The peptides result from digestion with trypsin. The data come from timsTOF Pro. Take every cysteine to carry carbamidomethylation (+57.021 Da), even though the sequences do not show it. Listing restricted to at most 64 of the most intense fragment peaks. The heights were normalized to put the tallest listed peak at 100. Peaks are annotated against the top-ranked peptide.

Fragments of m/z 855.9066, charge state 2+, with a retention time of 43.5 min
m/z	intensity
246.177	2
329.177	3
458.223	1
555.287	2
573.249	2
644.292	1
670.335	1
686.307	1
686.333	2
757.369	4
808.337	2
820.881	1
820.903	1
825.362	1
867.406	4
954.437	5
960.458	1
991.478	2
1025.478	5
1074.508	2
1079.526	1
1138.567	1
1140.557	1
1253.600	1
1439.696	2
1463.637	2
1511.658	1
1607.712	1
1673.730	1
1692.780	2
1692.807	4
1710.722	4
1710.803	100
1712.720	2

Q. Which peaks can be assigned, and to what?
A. 246.177 is y(2) +VK, 867.406 is y(7), 954.437 is y(8) +S, 1025.478 is y(9) +A, 1138.567 is y(10) +L, 1253.600 is y(11) +D, 1511.658 is y(13) +EE, 329.177 is b(3) +AKE, 458.223 is b(4) +E, 573.249 is b(5) +D, 686.333 is b(6) +L, 757.369 is b(7) +A, 991.478 is b(9) +SF, 1074.508 is b(10)-H2O, 1710.803 is precursor

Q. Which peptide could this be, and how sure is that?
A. {"AKEEDLASFTEEDVK": "99%"}

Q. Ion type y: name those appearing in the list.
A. y2, y7, y8, y9, y10, y11 and y13.